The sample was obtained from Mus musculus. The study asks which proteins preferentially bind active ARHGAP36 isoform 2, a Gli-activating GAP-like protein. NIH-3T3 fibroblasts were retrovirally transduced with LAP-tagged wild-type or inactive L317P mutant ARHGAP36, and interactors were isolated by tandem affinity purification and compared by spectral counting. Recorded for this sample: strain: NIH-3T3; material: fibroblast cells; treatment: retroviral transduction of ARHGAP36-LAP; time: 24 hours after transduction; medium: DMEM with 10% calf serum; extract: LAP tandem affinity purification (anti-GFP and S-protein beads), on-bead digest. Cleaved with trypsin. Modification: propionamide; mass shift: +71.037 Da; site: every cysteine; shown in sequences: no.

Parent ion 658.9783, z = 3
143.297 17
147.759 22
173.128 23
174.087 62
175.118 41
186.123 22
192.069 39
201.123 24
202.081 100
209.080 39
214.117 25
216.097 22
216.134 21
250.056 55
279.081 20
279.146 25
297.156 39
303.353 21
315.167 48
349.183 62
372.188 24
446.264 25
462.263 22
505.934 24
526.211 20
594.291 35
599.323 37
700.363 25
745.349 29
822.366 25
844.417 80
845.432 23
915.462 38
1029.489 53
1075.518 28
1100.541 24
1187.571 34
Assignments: 175.12 -> y1; 349.18 -> y3; 462.26 -> y4; 599.32 -> y5; 700.36 -> y6; 844.42 -> y8; 915.46 -> y9; 1029.49 -> y10; 1100.54 -> y11; 1187.57 -> y12; 594.29 -> y12 2+; 745.35 -> y16 2+; 202.08 -> b2; 315.17 -> b3; 372.19 -> b4; 822.37 -> y18-NH3 2+; 297.16 -> b3-H2O; 174.09 -> a2; 173.13 -> int(SL-CO); 201.12 -> int(SL); 216.10 -> int(SGA)
Best hit: NSLGNSSGASANAGSTHISSR
Assignment confidence: 0.99
Formula: C76H127N29O33
Precursor mass error: -1.0 ppm
Matched intensity: 67%
Cleavages seen: 14 of 20
Species: Mus musculus
Residues the ladder does not order: N1-S2, S6-A9, G14-S15